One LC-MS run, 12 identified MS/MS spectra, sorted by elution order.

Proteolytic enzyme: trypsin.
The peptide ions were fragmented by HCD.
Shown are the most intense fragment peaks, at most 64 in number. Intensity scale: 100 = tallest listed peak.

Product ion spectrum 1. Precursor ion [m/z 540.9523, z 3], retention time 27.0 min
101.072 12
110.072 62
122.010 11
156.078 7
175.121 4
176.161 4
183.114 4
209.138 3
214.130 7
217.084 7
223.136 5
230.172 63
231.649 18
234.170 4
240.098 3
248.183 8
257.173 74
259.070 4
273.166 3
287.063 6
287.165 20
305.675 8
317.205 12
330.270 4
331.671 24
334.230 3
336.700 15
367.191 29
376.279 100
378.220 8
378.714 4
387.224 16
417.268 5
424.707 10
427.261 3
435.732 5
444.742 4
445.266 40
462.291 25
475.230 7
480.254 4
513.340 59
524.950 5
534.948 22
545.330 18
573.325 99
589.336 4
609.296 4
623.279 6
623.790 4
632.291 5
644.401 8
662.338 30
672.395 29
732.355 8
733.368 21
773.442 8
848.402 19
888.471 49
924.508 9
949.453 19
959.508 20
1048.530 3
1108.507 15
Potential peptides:
- [+229.1629]-SQQVTDAC[+45.9877]HK[+229.1629] [90%]
What each peak is: 101.072 immonium Q; 110.072 immonium H; 217.084 internal-TD; 230.172 tag ion; 257.173 y2++; 317.205 b1+; 331.671 y3++; 367.191 y4++; 376.279 y1+; 417.268 a2+; 424.707 y5++; 445.266 b2+; 475.230 y6++; 513.340 y2+; 534.948 p-H2O+++; 545.330 a3+; 573.325 b3+; 644.401 a4+; 662.338 y3+; 672.395 b4+; 773.442 b5+; 848.402 y5+; 888.471 b6+; 949.453 y6+; 959.508 b7+; 1048.530 y7+; 1108.507 b8+

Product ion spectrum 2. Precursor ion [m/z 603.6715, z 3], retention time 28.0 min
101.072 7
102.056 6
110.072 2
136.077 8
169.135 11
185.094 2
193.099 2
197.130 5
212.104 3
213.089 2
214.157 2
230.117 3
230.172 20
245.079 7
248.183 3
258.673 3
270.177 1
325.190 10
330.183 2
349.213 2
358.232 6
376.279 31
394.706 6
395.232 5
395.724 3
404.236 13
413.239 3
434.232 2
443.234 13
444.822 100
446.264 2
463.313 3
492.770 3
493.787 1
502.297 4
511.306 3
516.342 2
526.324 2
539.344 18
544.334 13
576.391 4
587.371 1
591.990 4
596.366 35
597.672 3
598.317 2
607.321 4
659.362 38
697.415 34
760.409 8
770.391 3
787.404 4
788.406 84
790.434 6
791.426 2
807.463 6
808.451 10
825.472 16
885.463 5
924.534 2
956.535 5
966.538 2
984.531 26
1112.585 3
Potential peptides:
- (tmt)-QSVDEPVQTGYK(tmt) [99%]
What each peak is: 101.072 immonium Q; 102.056 immonium E; 136.077 immonium Y; 169.135 internal-PV-CO; 197.130 internal-PV; 212.104 internal-QT-H2O; 230.117 internal-QT; 230.172 tag ion; 245.079 internal-DE; 270.177 y2++; 325.190 internal-PVQ; 349.213 y4++; 358.232 b1+; 376.279 y1+; 404.236 y5-H2O++; 413.239 y5++; 502.297 y7-H2O++; 511.306 y7++; 516.342 a3+; 526.324 b3-H2O+; 539.344 y2+; 544.334 b3+; 596.366 y3+; 597.672 p-H2O+++; 659.362 b4+; 697.415 y4+; 760.409 a5+; 770.391 b5-H2O+; 788.406 b5+; 807.463 y5-H2O+; 808.451 y5-NH3+; 825.472 y5+; 885.463 b6+; 956.535 a7+; 984.531 b7+; 1112.585 b8+

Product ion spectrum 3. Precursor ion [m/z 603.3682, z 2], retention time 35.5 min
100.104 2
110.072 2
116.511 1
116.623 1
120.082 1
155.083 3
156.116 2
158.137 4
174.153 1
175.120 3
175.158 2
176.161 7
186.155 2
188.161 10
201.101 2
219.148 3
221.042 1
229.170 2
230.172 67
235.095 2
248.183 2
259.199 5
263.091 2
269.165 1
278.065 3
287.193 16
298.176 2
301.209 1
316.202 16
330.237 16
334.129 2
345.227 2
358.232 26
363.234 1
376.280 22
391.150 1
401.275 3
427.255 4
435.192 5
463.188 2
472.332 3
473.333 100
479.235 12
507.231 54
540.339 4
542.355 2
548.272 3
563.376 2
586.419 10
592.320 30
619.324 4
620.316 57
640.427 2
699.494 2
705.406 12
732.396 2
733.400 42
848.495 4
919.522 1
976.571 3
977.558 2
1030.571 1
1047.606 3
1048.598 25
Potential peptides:
- [+229.1629]-GAC[+45.9877]LLPK[+229.1629] [90%]
What each peak is: 221.042 internal-AC[+45.9877]; 230.172 tag ion; 235.095 internal-C[+45.9877]L-CO; 259.199 a1+; 263.091 internal-C[+45.9877]L; 287.193 b1+; 330.237 a2+; 334.129 internal-AC[+45.9877]L; 358.232 b2+; 376.280 y1+; 473.333 y2+; 479.235 a3+; 507.231 b3+; 586.419 y3+; 592.320 a4+; 620.316 b4+; 705.406 a5+; 733.400 b5+; 848.495 y5+

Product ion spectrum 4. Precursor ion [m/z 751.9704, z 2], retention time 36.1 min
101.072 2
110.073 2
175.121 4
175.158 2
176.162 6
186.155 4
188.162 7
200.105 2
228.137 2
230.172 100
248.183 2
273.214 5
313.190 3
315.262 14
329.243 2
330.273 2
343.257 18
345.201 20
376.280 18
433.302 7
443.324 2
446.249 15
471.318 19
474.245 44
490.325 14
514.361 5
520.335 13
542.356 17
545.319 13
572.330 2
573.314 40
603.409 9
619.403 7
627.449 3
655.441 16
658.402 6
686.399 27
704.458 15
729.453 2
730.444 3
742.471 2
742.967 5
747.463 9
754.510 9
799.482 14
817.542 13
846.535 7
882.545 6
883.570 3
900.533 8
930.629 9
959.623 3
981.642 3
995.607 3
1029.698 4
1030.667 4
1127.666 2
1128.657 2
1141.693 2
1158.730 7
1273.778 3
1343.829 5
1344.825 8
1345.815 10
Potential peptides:
- (tmt)-DEVILTLNK(tmt) [99%]
What each peak is: 228.137 internal-LN; 230.172 tag ion; 345.201 b1+; 376.280 y1+; 446.249 a2+; 474.245 b2+; 490.325 y2+; 545.319 a3+; 573.314 b3+; 603.409 y3+; 658.402 a4+; 686.399 b4+; 704.458 y4+; 742.967 p-H2O++; 799.482 b5+; 817.542 y5+; 900.533 b6+; 930.629 y6+; 995.607 b7-H2O+; 1029.698 y7+; 1127.666 b8+

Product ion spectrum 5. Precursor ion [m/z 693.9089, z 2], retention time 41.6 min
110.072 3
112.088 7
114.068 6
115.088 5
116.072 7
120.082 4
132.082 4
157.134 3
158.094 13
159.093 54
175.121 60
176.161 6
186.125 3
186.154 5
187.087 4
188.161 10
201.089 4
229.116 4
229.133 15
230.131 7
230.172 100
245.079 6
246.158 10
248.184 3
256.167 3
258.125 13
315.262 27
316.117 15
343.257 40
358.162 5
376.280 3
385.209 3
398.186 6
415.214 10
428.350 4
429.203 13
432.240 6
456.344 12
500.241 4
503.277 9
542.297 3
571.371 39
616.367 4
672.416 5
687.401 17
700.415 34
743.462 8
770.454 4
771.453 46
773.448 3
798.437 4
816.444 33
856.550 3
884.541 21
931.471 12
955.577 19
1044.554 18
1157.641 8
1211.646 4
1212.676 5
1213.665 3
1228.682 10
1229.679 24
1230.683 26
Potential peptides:
- (tmt)-LIDEAIAWAR [99%]
What each peak is: 112.088 immonium R-NH3; 158.094 y1-NH3+; 159.093 immonium W; 175.121 y1+; 201.089 internal-EA; 229.133 y2-NH3+; 230.131 internal-AW-CO; 230.172 tag ion; 245.079 internal-DE; 246.158 y2+; 256.167 internal-AIA; 258.125 internal-AW; 315.262 a1+; 316.117 internal-DEA; 343.257 b1+; 358.162 internal-IDE; 385.209 internal-EAIA; 415.214 y3-NH3+; 428.350 a2+; 429.203 internal-IDEA; 432.240 y3+; 456.344 b2+; 503.277 y4+; 571.371 b3+; 616.367 y5+; 672.416 a4+; 687.401 y6+; 700.415 b4+; 743.462 a5+; 771.453 b5+; 798.437 y7-H2O+; 816.444 y7+; 884.541 b6+; 931.471 y8+; 955.577 b7+; 1044.554 y9+

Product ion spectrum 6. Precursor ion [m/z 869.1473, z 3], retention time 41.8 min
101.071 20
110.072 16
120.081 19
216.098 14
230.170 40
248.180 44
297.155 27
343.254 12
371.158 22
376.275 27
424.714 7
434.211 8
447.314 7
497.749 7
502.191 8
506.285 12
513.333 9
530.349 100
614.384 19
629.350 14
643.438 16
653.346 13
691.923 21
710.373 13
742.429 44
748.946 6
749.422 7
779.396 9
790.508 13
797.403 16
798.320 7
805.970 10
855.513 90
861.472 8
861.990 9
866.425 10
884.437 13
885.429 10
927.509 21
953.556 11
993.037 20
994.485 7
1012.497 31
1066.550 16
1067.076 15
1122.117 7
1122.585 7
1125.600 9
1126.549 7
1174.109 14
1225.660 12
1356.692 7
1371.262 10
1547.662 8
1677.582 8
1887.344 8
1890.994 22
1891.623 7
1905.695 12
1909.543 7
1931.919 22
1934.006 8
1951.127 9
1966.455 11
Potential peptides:
- (tmt)-GQDVLIPGTDMPAQYFLPGK(tmt) [99%]
What each peak is: 101.071 immonium Q; 120.081 immonium F; 230.170 tag ion; 297.155 internal-PAQ; 371.158 internal-PGTD; 376.275 y1+; 513.333 y3-NH3+; 530.349 y3+; 629.350 b4+; 643.438 y4+; 742.429 b5+; 790.508 y5+; 855.513 b6+; 953.556 y6+; 1225.660 b10+; 1356.692 b11+

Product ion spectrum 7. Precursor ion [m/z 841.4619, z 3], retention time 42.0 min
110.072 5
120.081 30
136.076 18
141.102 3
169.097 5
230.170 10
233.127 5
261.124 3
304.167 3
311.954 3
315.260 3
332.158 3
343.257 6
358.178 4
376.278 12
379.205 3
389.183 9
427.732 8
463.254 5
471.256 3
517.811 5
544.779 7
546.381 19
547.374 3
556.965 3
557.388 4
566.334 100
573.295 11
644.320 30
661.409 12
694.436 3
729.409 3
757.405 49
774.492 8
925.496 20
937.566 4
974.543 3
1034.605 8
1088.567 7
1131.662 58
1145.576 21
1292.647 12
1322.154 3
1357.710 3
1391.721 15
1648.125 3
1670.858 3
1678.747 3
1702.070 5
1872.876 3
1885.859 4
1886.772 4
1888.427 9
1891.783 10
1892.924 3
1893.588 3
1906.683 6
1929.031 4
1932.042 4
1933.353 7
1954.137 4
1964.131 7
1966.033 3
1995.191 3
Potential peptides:
- (tmt)-NQGDIPAYGFVPPYIDGLK(tmt) [90%]
What each peak is: 120.081 immonium F; 136.076 immonium Y; 141.102 internal-PA-CO; 169.097 internal-PA; 230.170 tag ion; 233.127 internal-PY-CO; 261.124 internal-PY; 304.167 internal-GFV; 332.158 internal-PAY; 358.178 internal-PPY; 376.278 y1+; 389.183 internal-PAYG; 517.811 y7++; 546.381 y3+; 566.334 y8++; 644.320 b4+; 661.409 y4+; 729.409 a5+; 757.405 b5+; 774.492 y5+; 925.496 b7+; 937.566 y6+; 1034.605 y7+; 1088.567 b8+; 1131.662 y8+; 1145.576 b9+; 1292.647 b10+; 1391.721 b11+

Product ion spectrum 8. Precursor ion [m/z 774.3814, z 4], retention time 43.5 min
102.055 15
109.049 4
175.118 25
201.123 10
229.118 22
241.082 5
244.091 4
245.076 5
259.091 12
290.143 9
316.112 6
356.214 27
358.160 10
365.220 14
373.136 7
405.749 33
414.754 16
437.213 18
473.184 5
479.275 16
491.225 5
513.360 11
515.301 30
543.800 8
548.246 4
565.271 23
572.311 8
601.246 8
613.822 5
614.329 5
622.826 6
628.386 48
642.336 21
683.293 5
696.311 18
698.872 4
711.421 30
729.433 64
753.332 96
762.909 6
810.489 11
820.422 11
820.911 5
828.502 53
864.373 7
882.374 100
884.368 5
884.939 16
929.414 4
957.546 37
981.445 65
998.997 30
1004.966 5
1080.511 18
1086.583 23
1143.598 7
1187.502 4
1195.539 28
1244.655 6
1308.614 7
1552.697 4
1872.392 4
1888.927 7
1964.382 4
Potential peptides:
- (tmt)-EGVITVEEGTGLQDELDVVEGMQFDR [90%]
What each peak is: 102.055 immonium E; 175.118 y1+; 201.123 internal-TV; 229.118 internal-VE; 241.082 internal-EE-H2O; 244.091 internal-QD; 245.076 internal-DE; 259.091 internal-EE; 290.143 y2+; 316.112 internal-EEG; 358.160 internal-VEE; 373.136 internal-QDE; 437.213 y3+; 473.184 internal-DELD; 491.225 y8++; 515.301 b3+; 548.246 y4-NH3+; 565.271 y4+; 628.386 b4+; 696.311 y5+; 711.421 b5-H2O+; 729.433 b5+; 753.332 y6+; 810.489 b6-H2O+; 828.502 b6+; 882.374 y7+; 957.546 b7+; 981.445 y8+; 1004.966 y18++; 1080.511 y9+; 1086.583 b8+; 1143.598 b9+; 1195.539 y10+; 1244.655 b10+; 1308.614 y11+; 1552.697 y13+

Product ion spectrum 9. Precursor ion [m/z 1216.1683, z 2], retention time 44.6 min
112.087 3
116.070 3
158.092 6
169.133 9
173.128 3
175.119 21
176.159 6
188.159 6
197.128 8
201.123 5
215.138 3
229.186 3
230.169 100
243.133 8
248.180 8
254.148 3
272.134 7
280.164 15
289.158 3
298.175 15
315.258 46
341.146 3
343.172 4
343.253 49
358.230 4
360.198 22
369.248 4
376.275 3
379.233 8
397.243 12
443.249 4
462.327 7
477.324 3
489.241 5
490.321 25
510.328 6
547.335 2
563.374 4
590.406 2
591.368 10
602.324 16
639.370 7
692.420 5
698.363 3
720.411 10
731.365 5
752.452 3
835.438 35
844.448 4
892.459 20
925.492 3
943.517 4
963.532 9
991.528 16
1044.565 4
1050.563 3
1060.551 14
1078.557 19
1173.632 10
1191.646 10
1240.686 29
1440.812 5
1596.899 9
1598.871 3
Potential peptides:
- (tmt)-IFTEDGVSIPVTVIEIEANR [90%]
What each peak is: 112.087 immonium R-NH3; 158.092 y1-NH3+; 169.133 internal-PV-CO; 173.128 internal-SI-CO; 175.119 y1+; 197.128 internal-PV; 201.123 internal-SI; 215.138 internal-IE-CO; 230.169 tag ion; 243.133 internal-IE; 272.134 y2-NH3+; 280.164 internal-SIP-H2O; 289.158 y2+; 298.175 internal-SIP; 315.258 a1+; 343.172 y3-NH3+; 343.253 b1+; 360.198 y3+; 397.243 internal-VSIP; 443.249 internal-TVIE; 462.327 a2+; 489.241 y4+; 490.321 b2+; 510.328 internal-PVTVI; 563.374 a3+; 591.368 b3+; 602.324 y5+; 639.370 internal-PVTVIE; 692.420 a4+; 720.411 b4+; 731.365 y6+; 835.438 b5+; 844.448 y7+; 892.459 b6+; 943.517 y8+; 963.532 a7+; 991.528 b7+; 1044.565 y9+; 1050.563 a8+; 1060.551 b8-H2O+; 1078.557 b8+; 1173.632 b9-H2O+; 1191.646 b9+; 1240.686 y11+; 1440.812 y13+; 1596.899 y15+

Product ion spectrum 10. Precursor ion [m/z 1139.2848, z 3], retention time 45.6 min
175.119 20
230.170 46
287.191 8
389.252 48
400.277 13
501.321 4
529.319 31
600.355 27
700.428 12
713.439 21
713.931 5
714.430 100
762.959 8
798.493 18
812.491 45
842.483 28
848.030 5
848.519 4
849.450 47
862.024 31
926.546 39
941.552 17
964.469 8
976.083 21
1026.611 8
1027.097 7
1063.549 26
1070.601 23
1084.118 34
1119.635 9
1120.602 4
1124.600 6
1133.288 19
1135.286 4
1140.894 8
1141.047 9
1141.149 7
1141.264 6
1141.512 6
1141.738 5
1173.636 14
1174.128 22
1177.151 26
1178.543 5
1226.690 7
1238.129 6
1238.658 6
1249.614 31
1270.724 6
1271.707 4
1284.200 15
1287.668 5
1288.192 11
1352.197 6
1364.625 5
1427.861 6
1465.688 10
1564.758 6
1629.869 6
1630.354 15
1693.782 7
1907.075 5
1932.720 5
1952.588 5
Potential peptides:
- (tmt)-GLEAIEVEK(tmt)PVVEVTDADVDTMLDTLR [99%]
What each peak is: 175.119 y1+; 230.170 tag ion; 287.191 b1+; 389.252 y3+; 400.277 b2+; 501.321 a3+; 529.319 b3+; 600.355 b4+; 713.439 b5+; 714.430 b9++; 762.959 b10++; 812.491 b11++; 842.483 b6+; 849.450 y7+; 862.024 b12++; 926.546 b13++; 941.552 b7+; 964.469 y8+; 976.083 b14++; 1026.611 b15++; 1063.549 y9+; 1070.601 b8+; 1084.118 b16++; 1119.635 b17++; 1133.288 p-H2O+++; 1173.636 y19++; 1174.128 y19++ 13C; 1177.151 b18++; 1226.690 b19++; 1249.614 y11+; 1284.200 b20++; 1287.668 y21++; 1352.197 y22++; 1364.625 y12+; 1427.861 b9+; 1465.688 y13+; 1564.758 y14+; 1693.782 y15+

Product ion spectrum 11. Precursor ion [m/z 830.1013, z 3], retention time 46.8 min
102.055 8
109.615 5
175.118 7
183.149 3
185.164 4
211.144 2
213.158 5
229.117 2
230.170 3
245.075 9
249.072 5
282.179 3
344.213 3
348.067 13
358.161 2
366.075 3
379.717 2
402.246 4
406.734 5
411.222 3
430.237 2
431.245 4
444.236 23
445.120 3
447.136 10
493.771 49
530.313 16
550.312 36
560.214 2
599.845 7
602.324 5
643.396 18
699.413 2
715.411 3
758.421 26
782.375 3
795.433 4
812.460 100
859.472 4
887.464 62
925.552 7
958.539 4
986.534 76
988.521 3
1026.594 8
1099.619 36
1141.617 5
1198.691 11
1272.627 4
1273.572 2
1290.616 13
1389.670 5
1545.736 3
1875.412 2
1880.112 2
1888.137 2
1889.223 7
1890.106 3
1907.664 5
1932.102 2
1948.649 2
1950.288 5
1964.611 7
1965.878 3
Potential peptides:
- [+229.1629]-NSVIDEVIVC[+45.9877]DTIPLAENIR [90%]
What each peak is: 102.055 immonium E; 175.118 y1+; 183.149 internal-IP-CO; 185.164 internal-VI-CO; 211.144 internal-IP; 213.158 internal-VI; 229.117 internal-ID; 230.170 tag ion; 245.075 internal-DE; 249.072 internal-VC[+45.9877]; 282.179 internal-PLA; 344.213 b1+; 358.161 internal-IDE; 402.246 y3+; 406.734 y7++; 411.222 internal-PLAE; 431.245 b2+; 530.313 b3+; 602.324 y5+; 643.396 b4+; 715.411 y6+; 758.421 b5+; 795.433 y7-NH3+; 812.460 y7+; 859.472 a6+; 887.464 b6+; 925.552 y8+; 958.539 a7+; 986.534 b7+; 1026.594 y9+; 1099.619 b8+; 1141.617 y10+; 1198.691 b9+; 1290.616 y11+; 1389.670 y12+; 1545.736 b12-H2O+

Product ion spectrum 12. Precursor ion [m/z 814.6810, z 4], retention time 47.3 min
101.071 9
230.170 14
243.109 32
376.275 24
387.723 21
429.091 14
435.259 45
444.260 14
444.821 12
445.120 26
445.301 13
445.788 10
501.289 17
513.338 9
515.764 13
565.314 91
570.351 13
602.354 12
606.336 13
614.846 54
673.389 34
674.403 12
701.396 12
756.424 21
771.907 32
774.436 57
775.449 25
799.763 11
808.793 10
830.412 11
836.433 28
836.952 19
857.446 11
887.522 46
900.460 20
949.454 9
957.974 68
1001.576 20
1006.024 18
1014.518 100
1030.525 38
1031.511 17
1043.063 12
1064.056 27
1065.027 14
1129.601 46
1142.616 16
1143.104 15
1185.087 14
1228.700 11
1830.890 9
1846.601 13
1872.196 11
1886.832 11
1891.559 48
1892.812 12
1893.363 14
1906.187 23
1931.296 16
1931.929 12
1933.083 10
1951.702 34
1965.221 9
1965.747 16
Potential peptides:
- (tmt)-LGAMATINQVIDQETAQLVAEEMGHK(tmt) [90%]
What each peak is: 101.071 immonium Q; 230.170 tag ion; 243.109 internal-NQ; 376.275 y1+; 513.338 y2+; 515.764 y7++; 570.351 y3+; 602.354 b4+; 673.389 b5+; 701.396 y4+; 756.424 b6-H2O+; 771.907 y12++; 774.436 b6+; 836.433 y13++; 887.522 b7+; 900.460 y14++; 949.454 y15-NH3++; 957.974 y15++; 1001.576 b8+; 1014.518 y16++; 1030.525 y7+; 1064.056 y17++; 1185.087 y19++; 1228.700 b10+